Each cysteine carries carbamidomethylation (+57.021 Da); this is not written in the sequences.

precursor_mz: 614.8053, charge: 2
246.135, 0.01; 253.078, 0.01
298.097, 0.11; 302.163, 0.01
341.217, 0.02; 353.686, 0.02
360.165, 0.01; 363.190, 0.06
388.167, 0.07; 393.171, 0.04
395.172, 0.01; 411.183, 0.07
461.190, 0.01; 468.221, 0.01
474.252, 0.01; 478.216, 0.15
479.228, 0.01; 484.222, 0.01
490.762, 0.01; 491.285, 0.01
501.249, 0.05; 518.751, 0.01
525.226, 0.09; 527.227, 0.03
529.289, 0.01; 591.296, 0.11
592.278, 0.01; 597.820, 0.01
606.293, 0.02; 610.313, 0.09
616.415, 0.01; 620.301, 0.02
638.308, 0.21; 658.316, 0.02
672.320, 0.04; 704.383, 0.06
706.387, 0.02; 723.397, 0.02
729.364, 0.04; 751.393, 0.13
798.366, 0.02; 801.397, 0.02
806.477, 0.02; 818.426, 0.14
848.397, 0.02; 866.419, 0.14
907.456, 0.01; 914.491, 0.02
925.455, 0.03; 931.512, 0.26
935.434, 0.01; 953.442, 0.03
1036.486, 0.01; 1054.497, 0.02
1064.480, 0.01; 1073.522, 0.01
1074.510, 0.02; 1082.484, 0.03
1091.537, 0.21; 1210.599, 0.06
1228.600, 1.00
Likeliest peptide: HCINLIDSEK
P(correct): 0.99
Mods: only the fixed ones | Elemental formula: C51H85N15O18S | Calculated mass: 1227.5918 Da | Precursor error: +3.5 ppm | Intensity explained: 88% | Cleavages seen: 9 of 9 | Precursor neutral mass: 1227.596 Da | Residues the ladder does not order: none
Annotation:
- 363.190: y3
- 478.216: y4
- 591.296: y5
- 704.383: y6
- 818.426: y7
- 931.512: y8
- 1091.537: y9
- 298.097: b2
- 411.183: b3
- 525.226: b4
- 638.308: b5
- 751.393: b6
- 866.419: b7
- 953.442: b8
- 1082.484: b9
- 461.190: y4-NH3
- 801.397: y7-NH3
- 914.491: y8-NH3
- 1073.522: y9-H2O
- 1074.510: y9-NH3
- 393.171: b3-H2O
- 620.301: b5-H2O
- 848.397: b7-H2O
- 935.434: b8-H2O
- 468.221: b8-H2O 2+
- 1064.480: b9-H2O
- 610.313: a5
- 723.397: a6
- 925.455: a8
- 1054.497: a9
- 606.293: prec-NH3 2+
- 1228.600: prec
- 341.217: internal-INL
- 388.167: internal-CIN
- 501.249: internal-CINL

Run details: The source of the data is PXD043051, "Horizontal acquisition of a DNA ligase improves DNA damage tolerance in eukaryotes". This sample is of Adineta vaga origin. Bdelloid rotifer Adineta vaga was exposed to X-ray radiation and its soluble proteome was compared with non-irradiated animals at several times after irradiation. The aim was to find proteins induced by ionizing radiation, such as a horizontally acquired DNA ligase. Recorded for this sample: material: whole animal soluble protein extract. For digestion, trypsin was used. The instrument used was timsTOF Pro.